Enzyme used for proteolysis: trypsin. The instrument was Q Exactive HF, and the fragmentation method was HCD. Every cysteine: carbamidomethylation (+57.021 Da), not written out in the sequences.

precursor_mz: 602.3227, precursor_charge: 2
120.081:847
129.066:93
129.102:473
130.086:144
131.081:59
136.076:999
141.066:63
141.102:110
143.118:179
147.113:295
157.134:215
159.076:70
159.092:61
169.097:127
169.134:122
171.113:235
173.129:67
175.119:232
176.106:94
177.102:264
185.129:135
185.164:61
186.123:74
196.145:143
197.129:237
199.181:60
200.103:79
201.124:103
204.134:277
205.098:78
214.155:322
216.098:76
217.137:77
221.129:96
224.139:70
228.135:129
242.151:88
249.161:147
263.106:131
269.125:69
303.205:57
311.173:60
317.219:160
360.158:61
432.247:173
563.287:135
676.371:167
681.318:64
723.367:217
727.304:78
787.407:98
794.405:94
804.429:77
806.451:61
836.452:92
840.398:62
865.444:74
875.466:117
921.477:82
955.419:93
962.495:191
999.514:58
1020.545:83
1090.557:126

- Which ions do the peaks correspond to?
  129.102 [y(1)-H2O], 147.113 [y(1)], 204.134 [y(2)], 171.113 [b(2)], 143.118 [a(2)], 432.247 [y(4)], 676.371 [y(6)], 317.219 [y(3)], 130.086 [y(1)-NH3], 563.287 [y(5)], 228.135 [b(3)], 1090.557 [y(11)], 875.466 [y(8)], 787.407 [y(7)-NH3], 804.429 [y(7)], 216.098 [int(GGT)], 186.123 [y(2)-H2O], 360.158 [int(LMD)], 311.173 [b(4)-H2O]

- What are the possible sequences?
  LGGTAQLMDIGK (0.99)
Looks chimeric with: GFYIYQEGVK/2 at m/z 602.31, with 205.098 [b(2)], 303.205 [y(3)], 723.367 [y(6)], 836.452 [y(7)], 999.514 [y(8)]